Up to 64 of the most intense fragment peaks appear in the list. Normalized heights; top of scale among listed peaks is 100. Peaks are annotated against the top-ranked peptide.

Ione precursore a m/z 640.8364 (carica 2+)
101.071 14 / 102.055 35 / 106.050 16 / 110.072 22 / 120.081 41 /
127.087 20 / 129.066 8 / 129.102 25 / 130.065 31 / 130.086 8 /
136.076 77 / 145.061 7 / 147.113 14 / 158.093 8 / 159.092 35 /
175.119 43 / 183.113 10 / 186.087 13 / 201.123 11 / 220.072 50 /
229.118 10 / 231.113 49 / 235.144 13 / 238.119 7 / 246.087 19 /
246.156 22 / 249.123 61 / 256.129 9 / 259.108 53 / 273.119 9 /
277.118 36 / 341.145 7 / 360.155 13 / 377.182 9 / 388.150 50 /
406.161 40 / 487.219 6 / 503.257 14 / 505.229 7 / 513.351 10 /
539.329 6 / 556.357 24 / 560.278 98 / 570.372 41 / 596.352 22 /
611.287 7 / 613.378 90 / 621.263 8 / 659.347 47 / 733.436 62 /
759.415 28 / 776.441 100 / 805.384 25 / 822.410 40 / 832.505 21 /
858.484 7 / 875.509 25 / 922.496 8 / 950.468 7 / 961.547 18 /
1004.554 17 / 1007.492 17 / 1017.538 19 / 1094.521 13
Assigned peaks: {"175.12": "y(1) +R", "556.36": "y(4) +PIK(+43.01)", "613.38": "y(5) +G", "776.44": "y(6) +Y", "875.51": "y(7) +V", "1004.55": "y(8) +E", "277.12": "b(2) +EF", "406.16": "b(3) +E", "505.23": "b(4) +V", "158.09": "y(1)-NH3", "539.33": "y(4)-NH3", "596.35": "y(5)-NH3", "759.42": "y(6)-NH3", "858.48": "y(7)-NH3", "259.11": "b(2)-H2O", "388.15": "b(3)-H2O", "487.22": "b(4)-H2O", "102.06": "a(1)", "249.12": "a(2)", "201.12": "internal-EV-CO", "229.12": "internal-EV", "120.08": "imm F", "136.08": "imm Y"}
Leading candidate: EFEVYGPIK(+43.01)R (90%)
Mods: carbamylation on K9
Chemical formula: C59H89N15O17
Explained intensity: 47%
From protein: U1 small nuclear ribonucleoprotein 70 kDa (SNRNP70, P08621)
Position in protein: 122-131
Measured neutral mass: 1279.658 Da

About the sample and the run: The biological material was derived from Homo sapiens. Experimental condition: strain: SH-SY5Y; material: cells; genotype: stably expressing Tau minigene; treatment: Tau minigene pre-mRNA probe pull-down; extract: RNA antisense purification after UV crosslinking. Digest: trypsin. Spectra were acquired by HCD fragmentation; the instrument was Q Exactive HF.